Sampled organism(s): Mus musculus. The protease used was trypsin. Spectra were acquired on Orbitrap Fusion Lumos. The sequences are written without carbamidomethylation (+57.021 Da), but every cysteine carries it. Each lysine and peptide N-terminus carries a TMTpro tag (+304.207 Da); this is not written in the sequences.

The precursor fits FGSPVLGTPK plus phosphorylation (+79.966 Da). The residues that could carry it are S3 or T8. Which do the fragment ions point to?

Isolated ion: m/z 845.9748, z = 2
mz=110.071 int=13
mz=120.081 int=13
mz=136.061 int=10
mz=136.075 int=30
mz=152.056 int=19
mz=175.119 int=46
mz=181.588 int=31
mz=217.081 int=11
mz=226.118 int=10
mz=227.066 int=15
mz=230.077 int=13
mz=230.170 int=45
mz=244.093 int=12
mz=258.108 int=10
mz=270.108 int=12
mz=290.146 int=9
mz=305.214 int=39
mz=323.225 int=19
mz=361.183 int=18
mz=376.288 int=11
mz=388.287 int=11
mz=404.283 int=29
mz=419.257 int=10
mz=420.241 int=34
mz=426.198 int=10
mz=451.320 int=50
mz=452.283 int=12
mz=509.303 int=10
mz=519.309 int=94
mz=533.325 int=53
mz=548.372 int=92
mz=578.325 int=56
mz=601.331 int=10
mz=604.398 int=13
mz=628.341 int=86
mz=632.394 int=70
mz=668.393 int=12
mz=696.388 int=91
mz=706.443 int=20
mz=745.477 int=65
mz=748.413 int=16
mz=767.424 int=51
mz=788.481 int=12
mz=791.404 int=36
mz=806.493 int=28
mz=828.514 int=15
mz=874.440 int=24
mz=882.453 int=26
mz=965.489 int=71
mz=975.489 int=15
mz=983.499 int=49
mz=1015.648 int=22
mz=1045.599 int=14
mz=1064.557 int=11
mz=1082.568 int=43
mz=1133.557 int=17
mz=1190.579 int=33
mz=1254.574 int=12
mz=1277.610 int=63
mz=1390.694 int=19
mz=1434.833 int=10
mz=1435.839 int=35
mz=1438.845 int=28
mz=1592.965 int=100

ion(s): y4 at 706.443 and y7 at 1015.648 | fits: S3 | does not fit: T8. site: S3 | peptide: FGS(+79.97)PVLGTPK.

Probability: 0.99
Assigned peaks: y1 at 451.320, y2 at 548.372, y4 at 706.443, y7 at 1015.648, b1 at 452.283, b2 at 509.303, y3-NH3 at 632.394, b3-H3PO4 at 578.325, b8-H3PO4 at 1045.599, immonium F at 120.081, whole tag at 305.214